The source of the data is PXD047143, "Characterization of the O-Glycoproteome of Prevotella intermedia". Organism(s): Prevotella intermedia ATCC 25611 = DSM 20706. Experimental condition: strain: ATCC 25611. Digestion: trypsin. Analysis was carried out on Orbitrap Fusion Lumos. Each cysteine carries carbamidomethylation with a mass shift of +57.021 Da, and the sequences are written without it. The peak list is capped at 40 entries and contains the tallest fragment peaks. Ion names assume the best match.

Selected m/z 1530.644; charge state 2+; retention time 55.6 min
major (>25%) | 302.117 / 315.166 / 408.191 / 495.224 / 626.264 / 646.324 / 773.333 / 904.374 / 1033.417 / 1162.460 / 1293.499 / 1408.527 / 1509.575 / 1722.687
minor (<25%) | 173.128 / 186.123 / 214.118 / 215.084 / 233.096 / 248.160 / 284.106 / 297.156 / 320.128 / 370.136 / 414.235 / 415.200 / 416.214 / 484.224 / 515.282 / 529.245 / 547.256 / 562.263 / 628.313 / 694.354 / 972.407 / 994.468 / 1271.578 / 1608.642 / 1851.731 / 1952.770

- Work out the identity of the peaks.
  internal NV-CO at 186.123; internal NV at 214.118; b2-H2O at 215.084; b2 at 233.096; y2 at 248.160; internal SIN-H2O at 297.156; b3-H2O at 302.117; internal SIN at 315.166; b3 at 320.128; y3 at 408.191; internal SINV at 414.235; b4-H2O at 415.200; internal TSIN at 416.214; y4 at 495.224; b5-H2O at 529.245; b5 at 547.256; y5 at 626.264; b6-H2O at 628.313; b6 at 646.324; y6 at 773.333; y7 at 904.374; b9 at 994.468; y8 at 1033.417; y9 at 1162.460; y10 at 1293.499; y11 at 1408.527; y12 at 1509.575; y13 at 1608.642; y14 at 1722.687; y15 at 1851.731; y16 at 1952.770

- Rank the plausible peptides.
  MTSINVSNFNTENVTDMEEMFMSCTK (confident, 99%)